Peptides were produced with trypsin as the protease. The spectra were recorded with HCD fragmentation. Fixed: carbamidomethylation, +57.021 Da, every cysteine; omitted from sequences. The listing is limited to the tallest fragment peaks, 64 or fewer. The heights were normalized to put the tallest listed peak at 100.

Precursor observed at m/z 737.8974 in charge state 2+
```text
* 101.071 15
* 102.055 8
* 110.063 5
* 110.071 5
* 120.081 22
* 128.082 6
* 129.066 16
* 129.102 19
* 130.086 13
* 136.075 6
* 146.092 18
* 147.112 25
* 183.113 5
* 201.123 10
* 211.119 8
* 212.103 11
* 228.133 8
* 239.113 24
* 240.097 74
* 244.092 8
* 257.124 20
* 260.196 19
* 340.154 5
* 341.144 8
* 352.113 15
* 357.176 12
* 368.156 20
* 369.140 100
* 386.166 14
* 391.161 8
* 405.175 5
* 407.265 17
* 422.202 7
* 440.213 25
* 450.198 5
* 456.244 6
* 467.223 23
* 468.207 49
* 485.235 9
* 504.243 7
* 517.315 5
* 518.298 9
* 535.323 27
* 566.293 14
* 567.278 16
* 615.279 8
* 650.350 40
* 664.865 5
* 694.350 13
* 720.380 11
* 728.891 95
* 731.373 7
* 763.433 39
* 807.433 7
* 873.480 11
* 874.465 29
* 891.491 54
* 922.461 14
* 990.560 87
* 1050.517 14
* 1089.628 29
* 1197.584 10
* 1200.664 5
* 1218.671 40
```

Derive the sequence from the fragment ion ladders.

The neutral mass of the precursor (m/z 737.8974, 2+) is 1473.780 Da.

Reading the y ions from the C-terminus, with water plus a proton (19.018) as the start:
y1 147.112: +128.094 = K
y2 260.196: +113.084 = L/I
y3 407.265: +147.069 = F
y4 535.323: +128.058 = Q
y5 650.350: +115.027 = D
y6 763.433: +113.083 = L/I
y7 891.491: +128.058 = Q
y8 990.560: +99.069 = V
y9 1089.628: +99.068 = V
y10 1218.671: +129.043 = E
Delta (MH+ - last y): 256.12 = maybe Q + Q

With a proton (1.007) as the starting point, the b ladder from the N-terminus reads:
b2 257.124: +256.117 = maybe Q + Q
b3 386.166: +129.042 = E
b4 485.235: +99.069 = V

Reading, N- to C-terminus: [256.117]EVVQLDQFLK (unresolved stretches are given as masses). L stands for leucine or isoleucine, which have the same mass.

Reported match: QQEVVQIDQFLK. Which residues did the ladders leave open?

QQ weighs 256.117, for the gap of 256.117.
Calculated mass 1473.783 Da; observed 1473.780 Da.

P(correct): 99%
Marked peaks:
- b3-NH3, 369.14
- prec-H2O++, 728.89
- y8, 990.56
- b2-NH3, 240.10
- y7, 891.49
- b4-NH3, 468.21
- y10, 1218.67
- y5, 650.35
- y6, 763.43
- y9, 1089.63
- y7-NH3, 874.47
- y4, 535.32
- y1, 147.11
- b2-H2O, 239.11
- b4-H2O, 467.22
- immonium F, 120.08
- b3-H2O, 368.16
- b2, 257.12
- y1-H2O, 129.10
- y2, 260.20
- y3, 407.27
- b5-NH3, 567.28
- a1, 101.07
- b3, 386.17
- b8-H2O, 922.46
- b5-H2O, 566.29
- b9-H2O, 1050.52
- b6-H2O, 694.35
- y1-NH3, 130.09
- internal QEV, 357.18
- y7-H2O, 873.48
- b10-H2O, 1197.58
- b4, 485.24
- y4-NH3, 518.30
- internal DQF, 391.16
- internal DQ, 244.09
- immonium E, 102.06
- internal VQ, 228.13
- b7-H2O, 807.43
- internal IDQF, 504.24
- internal QEVV, 456.24
- y10-H2O, 1200.66
- y11-H2O++, 664.87
- y4-H2O, 517.32